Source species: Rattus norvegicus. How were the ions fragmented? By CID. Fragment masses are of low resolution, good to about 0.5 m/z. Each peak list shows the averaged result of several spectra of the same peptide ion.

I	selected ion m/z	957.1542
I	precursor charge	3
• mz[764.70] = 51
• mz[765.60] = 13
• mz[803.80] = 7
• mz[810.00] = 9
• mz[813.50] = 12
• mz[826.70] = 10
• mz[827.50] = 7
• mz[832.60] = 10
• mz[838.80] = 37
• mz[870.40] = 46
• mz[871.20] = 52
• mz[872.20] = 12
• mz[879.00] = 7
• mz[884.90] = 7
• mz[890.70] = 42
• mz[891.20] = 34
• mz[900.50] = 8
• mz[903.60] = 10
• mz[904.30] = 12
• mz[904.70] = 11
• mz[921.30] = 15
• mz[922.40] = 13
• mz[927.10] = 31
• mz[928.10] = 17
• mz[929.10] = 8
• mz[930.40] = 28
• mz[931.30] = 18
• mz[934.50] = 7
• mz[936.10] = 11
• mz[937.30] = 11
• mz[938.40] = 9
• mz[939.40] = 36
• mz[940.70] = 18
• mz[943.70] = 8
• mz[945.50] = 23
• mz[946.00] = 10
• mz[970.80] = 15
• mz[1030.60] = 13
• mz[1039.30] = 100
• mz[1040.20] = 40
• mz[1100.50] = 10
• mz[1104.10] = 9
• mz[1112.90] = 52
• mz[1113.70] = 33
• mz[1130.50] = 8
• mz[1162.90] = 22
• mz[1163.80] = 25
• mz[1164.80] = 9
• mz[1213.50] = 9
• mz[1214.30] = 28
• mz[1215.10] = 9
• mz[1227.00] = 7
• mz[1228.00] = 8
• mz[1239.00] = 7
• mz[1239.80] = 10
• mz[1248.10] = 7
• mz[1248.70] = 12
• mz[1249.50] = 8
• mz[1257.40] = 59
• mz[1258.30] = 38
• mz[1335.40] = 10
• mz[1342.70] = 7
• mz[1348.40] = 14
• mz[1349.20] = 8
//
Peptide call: SLGVSTTFHSLPDVYHELSRPELER
Assignment confidence: firm, 99%
Alternative assignments: n/a
Modifications: none
Chemical formula: C127H197N35O41
Theoretical neutral mass: 2868.4406 Da
Backbone bonds with an ion: 12 of 24
Explained peaks: y12 2+ at 764.70, y14 2+ at 870.40, y15 2+ at 927.10, y16 2+ at 970.80, y17 2+ at 1039.30, y18 2+ at 1112.90, y20 2+ at 1213.50, y21 2+ at 1257.40, y21 3+ at 838.80, y23 2+ at 1335.40, y23 3+ at 890.70, b9 at 930.40, b11 at 1130.50, b13 at 1342.70, b17 2+ at 936.10, b22 2+ at 1227.00, b24 2+ at 1348.40, y21-H2O 2+ at 1248.10, b21 2+ or y19 2+ at 1162.90, b9 iso1 at 931.30